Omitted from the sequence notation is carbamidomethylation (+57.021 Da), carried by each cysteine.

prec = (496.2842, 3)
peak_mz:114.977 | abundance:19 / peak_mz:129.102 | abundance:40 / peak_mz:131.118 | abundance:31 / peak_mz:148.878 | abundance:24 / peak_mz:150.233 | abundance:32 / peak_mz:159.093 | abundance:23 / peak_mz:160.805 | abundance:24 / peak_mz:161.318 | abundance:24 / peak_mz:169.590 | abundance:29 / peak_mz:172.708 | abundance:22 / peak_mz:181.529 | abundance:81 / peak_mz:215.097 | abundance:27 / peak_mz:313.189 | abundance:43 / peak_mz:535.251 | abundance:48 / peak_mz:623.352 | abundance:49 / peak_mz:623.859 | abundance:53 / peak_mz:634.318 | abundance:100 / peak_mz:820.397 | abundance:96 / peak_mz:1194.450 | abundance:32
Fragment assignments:
mz,ion
535.25,y(5)
634.32,y(6) +V
820.40,y(7) +W
623.35,y(11)²⁺
313.19,b(3) +IQA
159.09,imm. W
623.86,y(11)²⁺ M+1
Leading candidate: IQALLKWVSDSAR (probable, 90%)
Modifications: none; Molecular formula: C67H111N19O19; Error: +0.3 ppm; Intensity explained: 52%; Bonds covered: 5 of 12; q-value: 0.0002; Measured neutral mass: 1485.831 Da

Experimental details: The origin of the sample is Homo sapiens. Conditions of this sample: strain: HAP1; material: cells; genotype: ADO knockout, transfected with JUNB-FLAG plasmid; health: chronic myelogenous leukemia derived cell line; treatment: non-targeting control siRNA; dose: 25 nM siRNA; medium: IMDM; extract: JUNB-FLAG immunoprecipitation (Flag-Trap), Arg-C digest. MS/MS on Orbitrap Eclipse, fragmentation by HCD.